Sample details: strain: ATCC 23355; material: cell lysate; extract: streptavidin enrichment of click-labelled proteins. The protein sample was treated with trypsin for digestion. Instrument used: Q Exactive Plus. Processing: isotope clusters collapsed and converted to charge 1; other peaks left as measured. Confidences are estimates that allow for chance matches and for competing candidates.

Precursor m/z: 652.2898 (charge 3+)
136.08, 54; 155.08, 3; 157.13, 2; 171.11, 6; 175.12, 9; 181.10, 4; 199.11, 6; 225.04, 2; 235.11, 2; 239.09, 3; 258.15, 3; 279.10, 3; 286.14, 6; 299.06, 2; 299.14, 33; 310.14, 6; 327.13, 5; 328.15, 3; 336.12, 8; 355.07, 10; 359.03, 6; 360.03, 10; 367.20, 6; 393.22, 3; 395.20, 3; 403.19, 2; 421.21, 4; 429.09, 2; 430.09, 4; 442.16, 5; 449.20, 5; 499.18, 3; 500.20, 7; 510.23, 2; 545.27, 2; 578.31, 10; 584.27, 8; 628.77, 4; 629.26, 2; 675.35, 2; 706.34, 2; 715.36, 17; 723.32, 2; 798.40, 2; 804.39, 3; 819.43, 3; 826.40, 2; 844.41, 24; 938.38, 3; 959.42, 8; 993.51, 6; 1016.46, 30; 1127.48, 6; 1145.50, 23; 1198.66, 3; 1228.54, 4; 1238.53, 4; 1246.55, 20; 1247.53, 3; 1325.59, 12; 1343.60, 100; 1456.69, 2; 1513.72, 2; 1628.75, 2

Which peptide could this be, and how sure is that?
YYDGLPTEGN(+0.98)EHGQAFR
Est. probability: 99%
Close rivals: -

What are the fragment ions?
[(136.08, "imm(Y)"), (171.11, "internal GL"), (175.12, "y1"), (181.10, "internal PT-H2O"), (199.11, "internal PT"), (279.10, "internal YD"), (286.14, "internal DGL"), (299.14, "a2"), (310.14, "internal PTE-H2O"), (327.13, "b2"), (328.15, "internal PTE"), (336.12, "internal YDG"), (393.22, "y3"), (442.16, "b3"), (449.20, "internal YDGL"), (499.18, "b4"), (500.20, "internal PTEGN(+0.98)"), (578.31, "y5"), (715.36, "y6"), (826.40, "y7-H2O"), (844.41, "y7"), (1016.46, "y9"), (1127.48, "y10-H2O"), (1145.50, "y10"), (1228.54, "y11-H2O"), (1246.55, "y11"), (1325.59, "y12-H2O"), (1343.60, "y12"), (1456.69, "y13"), (1513.72, "y14"), (1628.75, "y15")]

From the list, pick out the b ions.
b2, b3 and b4.

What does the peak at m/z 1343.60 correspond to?
The peak at m/z 1343.60 is assigned to y12, which represents the last 12 residues (PTEGNEHGQAFR), charge 1+.

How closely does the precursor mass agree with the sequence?
Error in ppm: -0.9 (calculated m/z 652.2904).

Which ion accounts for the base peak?
At m/z 1343.60: y12, corresponding to the last 12 residues (PTEGNEHGQAFR), charge 1+.